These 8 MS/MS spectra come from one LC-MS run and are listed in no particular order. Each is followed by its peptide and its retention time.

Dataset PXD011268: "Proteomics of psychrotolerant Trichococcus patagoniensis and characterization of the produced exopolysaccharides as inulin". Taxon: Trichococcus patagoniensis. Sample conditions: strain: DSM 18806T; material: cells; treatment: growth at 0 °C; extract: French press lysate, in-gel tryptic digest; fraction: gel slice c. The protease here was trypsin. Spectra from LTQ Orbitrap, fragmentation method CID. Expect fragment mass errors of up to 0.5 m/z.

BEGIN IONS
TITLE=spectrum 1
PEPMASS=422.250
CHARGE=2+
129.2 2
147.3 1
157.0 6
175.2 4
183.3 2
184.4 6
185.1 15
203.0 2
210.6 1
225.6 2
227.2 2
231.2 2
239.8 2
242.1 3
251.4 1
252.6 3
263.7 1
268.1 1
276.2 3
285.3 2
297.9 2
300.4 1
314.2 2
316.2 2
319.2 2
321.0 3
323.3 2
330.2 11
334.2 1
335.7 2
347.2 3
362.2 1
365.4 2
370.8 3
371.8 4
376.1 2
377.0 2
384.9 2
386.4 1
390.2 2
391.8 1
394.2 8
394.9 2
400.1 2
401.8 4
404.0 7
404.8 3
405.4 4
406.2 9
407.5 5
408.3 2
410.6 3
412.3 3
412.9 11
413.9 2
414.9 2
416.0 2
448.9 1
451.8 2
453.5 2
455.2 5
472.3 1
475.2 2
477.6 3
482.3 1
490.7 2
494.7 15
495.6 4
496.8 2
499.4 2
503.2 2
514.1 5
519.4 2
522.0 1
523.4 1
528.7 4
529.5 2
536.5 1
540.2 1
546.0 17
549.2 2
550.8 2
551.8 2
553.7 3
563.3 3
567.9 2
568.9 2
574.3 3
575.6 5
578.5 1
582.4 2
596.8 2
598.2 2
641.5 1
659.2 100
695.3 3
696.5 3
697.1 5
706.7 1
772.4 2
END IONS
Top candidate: AIIQAAEK, 0.95
Annotation: {"157.0": "a2", "185.1": "b2", "276.2": "y2", "330.2": "y6²⁺", "347.2": "y3", "412.9": "prec-H2O²⁺", "546.0": "y5", "659.2": "y6", "697.1": "b7"}
Retention time: 13.9 min

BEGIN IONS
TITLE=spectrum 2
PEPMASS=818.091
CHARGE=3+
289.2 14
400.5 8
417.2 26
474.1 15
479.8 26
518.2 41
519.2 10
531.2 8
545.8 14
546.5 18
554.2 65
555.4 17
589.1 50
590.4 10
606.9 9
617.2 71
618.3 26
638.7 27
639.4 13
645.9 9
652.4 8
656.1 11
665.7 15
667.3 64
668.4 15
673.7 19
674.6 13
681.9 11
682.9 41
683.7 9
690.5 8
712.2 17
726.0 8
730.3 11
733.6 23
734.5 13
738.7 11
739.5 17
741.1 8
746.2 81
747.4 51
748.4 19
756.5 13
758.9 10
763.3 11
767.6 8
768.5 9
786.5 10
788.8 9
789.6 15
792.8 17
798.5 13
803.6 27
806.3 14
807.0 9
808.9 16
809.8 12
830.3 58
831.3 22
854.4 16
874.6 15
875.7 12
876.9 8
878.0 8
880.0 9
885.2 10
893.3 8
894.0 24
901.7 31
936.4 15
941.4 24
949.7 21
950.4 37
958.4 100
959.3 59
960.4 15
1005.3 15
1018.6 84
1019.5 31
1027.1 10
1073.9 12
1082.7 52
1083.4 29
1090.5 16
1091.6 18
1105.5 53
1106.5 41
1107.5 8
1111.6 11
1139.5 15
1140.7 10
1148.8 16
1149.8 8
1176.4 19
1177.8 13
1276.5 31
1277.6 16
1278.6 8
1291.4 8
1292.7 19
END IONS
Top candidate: RFTIVEKTDADAFGAYLHQGGR, 0.99
Annotation: {"417.2": "y4", "518.2": "b4", "519.2": "b4 M+1", "545.8": "b9²⁺", "554.2": "y5", "589.1": "y11²⁺", "617.2": "b5", "618.3": "b5 M+1", "638.7": "b11²⁺", "667.3": "y6", "668.4": "y6 M+1", "681.9": "y13²⁺", "746.2": "b6", "830.3": "y7", "831.3": "y7 M+1", "854.4": "y16²⁺", "893.3": "b16²⁺", "950.4": "b17²⁺", "958.4": "y9", "959.3": "y9 M+1", "1018.6": "b18²⁺", "1082.7": "b19²⁺", "1090.5": "b9", "1105.5": "y10", "1106.5": "y10 M+1", "1139.5": "b21²⁺ or y21-H2O²⁺", "1148.8": "y21²⁺", "1276.5": "b11", "1277.6": "b11 M+1"}
Retention time: 33.2 min

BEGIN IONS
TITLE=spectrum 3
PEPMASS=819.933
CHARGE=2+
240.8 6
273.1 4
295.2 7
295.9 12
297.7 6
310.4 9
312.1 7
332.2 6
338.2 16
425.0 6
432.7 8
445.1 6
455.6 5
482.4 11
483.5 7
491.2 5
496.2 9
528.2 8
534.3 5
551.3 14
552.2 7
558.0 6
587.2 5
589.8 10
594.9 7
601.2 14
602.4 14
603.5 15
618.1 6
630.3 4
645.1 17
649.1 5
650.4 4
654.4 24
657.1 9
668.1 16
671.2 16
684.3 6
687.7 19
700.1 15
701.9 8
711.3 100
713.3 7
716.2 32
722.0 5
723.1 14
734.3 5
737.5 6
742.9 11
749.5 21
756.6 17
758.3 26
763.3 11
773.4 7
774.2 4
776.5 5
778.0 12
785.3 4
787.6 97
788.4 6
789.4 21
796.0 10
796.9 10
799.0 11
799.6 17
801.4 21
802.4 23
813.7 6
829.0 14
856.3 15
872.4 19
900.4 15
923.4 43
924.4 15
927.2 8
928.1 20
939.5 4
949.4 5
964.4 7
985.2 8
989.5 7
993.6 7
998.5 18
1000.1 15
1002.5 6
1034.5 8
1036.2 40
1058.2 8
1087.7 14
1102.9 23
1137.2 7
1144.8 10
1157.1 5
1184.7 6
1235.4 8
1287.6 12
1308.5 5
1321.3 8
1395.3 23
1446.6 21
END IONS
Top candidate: FGIDGLIVIGGDGSYR, 0.99
Annotation: {"338.2": "y2", "425.0": "y3", "482.4": "y4", "654.4": "y6", "711.3": "y7", "716.2": "b7", "923.4": "y9", "924.4": "y9 M+1", "1036.2": "y10", "1446.6": "b15-H2O"}
Retention time: 47.7 min

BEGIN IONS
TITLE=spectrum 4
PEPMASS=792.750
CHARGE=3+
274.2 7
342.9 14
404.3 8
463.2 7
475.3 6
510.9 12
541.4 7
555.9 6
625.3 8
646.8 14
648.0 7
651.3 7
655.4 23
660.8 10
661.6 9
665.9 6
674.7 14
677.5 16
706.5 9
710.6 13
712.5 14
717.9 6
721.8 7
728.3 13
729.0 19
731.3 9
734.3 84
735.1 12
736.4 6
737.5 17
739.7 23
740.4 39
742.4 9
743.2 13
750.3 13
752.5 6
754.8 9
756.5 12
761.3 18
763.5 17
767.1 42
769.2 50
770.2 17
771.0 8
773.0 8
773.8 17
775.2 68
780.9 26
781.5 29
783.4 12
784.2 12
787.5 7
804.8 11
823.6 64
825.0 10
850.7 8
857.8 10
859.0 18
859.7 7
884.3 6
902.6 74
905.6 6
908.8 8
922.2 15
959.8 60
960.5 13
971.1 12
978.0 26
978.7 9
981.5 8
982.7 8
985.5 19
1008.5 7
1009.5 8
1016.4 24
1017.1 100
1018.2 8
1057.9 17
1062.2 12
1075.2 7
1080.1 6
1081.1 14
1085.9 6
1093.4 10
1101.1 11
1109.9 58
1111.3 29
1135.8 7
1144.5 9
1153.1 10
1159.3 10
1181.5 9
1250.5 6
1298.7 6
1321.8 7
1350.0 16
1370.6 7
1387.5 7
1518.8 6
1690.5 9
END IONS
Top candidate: ASGENNSAILVAAFFNKEGIPAR, 0.99
Annotation: {"660.8": "y12²⁺", "710.6": "y13²⁺", "731.3": "b8", "740.4": "y21³⁺", "752.5": "y7-H2O", "767.1": "y14²⁺", "769.2": "y22³⁺", "823.6": "y15²⁺", "859.0": "y16²⁺ or b17-H2O²⁺", "902.6": "y17²⁺", "959.8": "y18²⁺", "1017.1": "y19²⁺", "1081.1": "y20²⁺", "1109.9": "y21²⁺", "1153.1": "y22²⁺"}
Retention time: 46.3 min

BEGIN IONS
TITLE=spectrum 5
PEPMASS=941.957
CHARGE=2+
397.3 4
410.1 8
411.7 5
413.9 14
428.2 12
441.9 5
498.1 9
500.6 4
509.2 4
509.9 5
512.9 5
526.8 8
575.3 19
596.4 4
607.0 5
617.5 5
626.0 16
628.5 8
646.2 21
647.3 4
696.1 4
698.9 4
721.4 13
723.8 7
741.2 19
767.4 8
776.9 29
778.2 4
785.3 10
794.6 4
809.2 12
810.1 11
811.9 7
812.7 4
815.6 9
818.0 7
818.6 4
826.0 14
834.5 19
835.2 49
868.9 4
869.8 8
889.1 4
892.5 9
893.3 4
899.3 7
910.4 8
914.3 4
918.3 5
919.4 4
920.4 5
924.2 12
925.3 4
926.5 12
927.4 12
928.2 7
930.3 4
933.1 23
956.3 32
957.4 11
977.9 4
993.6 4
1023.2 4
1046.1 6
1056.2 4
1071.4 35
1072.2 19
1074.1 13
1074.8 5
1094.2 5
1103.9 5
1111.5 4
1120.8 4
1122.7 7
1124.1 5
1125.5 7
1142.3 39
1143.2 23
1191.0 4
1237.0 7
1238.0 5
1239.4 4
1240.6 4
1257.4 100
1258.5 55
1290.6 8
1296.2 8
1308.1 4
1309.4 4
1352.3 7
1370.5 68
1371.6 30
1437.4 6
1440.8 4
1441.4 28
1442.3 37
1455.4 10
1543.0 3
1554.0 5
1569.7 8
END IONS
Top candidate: VDVQALDADFYAFSGHK, 0.99
Annotation: {"410.1": "y4-H2O", "413.9": "a4", "428.2": "y4", "575.3": "y5", "626.0": "b6", "646.2": "y6", "647.3": "y6 M+1", "721.4": "y13²⁺", "741.2": "b7", "785.3": "y14²⁺", "809.2": "y7", "835.2": "y15²⁺", "892.5": "y16²⁺", "899.3": "a9", "933.1": "prec-H2O²⁺", "956.3": "y8", "957.4": "y8 M+1", "1071.4": "y9", "1072.2": "y9 M+1", "1142.3": "y10", "1143.2": "y10 M+1", "1239.4": "y11-H2O", "1257.4": "y11", "1258.5": "y11 M+1", "1290.6": "b12-H2O", "1370.5": "y12", "1371.6": "y12 M+1", "1441.4": "y13", "1455.4": "b13", "1569.7": "y14"}
Retention time: 42.9 min

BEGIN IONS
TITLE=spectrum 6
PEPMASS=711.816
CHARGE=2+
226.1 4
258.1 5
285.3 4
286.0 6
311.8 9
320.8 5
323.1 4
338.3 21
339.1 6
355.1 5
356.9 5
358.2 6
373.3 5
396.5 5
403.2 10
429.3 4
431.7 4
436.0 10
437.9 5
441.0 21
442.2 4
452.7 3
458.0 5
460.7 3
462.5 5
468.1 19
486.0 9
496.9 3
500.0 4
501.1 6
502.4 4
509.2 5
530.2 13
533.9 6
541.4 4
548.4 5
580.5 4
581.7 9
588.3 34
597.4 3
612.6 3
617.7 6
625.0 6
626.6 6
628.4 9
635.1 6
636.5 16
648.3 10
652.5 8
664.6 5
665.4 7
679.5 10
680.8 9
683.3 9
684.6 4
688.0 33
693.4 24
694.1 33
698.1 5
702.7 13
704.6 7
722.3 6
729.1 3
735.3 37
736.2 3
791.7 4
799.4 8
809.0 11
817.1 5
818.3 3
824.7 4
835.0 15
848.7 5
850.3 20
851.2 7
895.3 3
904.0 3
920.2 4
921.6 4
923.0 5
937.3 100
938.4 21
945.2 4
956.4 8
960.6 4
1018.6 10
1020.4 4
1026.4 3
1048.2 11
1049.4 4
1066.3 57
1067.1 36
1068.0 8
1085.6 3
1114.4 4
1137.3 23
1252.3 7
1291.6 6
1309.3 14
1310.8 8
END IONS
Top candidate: IGDAESDFSYYR, 0.99
Annotation: {"258.1": "a3", "286.0": "b3", "338.3": "y2", "468.1": "b5-H2O", "486.0": "b5", "501.1": "y3", "588.3": "y4", "688.0": "b7", "702.7": "prec-H2O²⁺", "735.3": "y5", "736.2": "y5 M+1", "850.3": "y6", "851.2": "y6 M+1", "937.3": "y7", "938.4": "y7 M+1", "1066.3": "y8", "1067.1": "y8 M+1", "1137.3": "y9", "1252.3": "y10", "1309.3": "y11"}
Retention time: 27.6 min

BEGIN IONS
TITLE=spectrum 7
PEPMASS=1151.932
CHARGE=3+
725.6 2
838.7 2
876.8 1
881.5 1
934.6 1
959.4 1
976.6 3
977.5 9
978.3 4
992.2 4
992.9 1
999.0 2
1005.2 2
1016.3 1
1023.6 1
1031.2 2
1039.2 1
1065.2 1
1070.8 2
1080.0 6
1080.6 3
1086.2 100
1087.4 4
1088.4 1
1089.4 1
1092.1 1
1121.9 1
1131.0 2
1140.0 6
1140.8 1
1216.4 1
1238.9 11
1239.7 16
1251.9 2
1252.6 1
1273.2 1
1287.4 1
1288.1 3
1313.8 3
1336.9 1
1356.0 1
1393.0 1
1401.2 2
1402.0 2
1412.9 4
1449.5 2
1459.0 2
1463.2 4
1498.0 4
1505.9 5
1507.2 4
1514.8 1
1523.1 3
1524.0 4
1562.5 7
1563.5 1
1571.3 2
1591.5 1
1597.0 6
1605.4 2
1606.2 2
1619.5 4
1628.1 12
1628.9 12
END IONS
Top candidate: VVPLEDEVAAVYADRTFESGGRDPHIWLSPK, 0.98
Annotation: {"977.5": "y8", "978.3": "y8 M+1", "992.2": "y17²⁺", "1086.2": "y29³⁺", "1238.9": "b23²⁺", "1401.2": "y25²⁺", "1412.9": "b26²⁺", "1459.0": "y26²⁺", "1505.9": "b27²⁺", "1562.5": "b28²⁺", "1619.5": "y29-H2O²⁺", "1628.1": "y29²⁺"}
Retention time: 44.4 min

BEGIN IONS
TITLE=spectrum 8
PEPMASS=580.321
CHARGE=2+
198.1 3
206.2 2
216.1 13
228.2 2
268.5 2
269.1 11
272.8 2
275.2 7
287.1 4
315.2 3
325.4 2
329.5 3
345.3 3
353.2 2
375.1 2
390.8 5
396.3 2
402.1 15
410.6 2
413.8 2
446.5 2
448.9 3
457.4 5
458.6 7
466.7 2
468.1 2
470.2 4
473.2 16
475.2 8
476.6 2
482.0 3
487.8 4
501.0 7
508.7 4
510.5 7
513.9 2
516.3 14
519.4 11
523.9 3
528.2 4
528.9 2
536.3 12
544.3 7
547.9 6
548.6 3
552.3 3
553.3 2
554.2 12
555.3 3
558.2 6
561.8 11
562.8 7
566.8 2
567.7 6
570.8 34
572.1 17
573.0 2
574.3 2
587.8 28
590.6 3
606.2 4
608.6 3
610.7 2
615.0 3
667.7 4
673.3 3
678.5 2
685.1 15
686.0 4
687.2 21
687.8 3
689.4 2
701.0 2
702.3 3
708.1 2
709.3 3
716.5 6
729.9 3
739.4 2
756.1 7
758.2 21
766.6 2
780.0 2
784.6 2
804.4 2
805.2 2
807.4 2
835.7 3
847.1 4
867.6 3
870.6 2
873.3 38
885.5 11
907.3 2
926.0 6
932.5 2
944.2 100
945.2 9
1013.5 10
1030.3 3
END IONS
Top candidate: SKADAVIAEGAK, 0.99
Annotation: {"198.1": "b2-H2O", "216.1": "b2", "269.1": "b3-H2O", "275.2": "y3", "287.1": "b3", "402.1": "b4", "473.2": "b5", "475.2": "y5", "554.2": "b6-H2O", "572.1": "b6", "573.0": "b6 M+1", "685.1": "b7", "686.0": "b7 M+1", "687.2": "y7", "758.2": "y8", "873.3": "y9", "885.5": "b9", "944.2": "y10", "945.2": "y10 M+1", "1013.5": "b11"}
Retention time: 12.6 min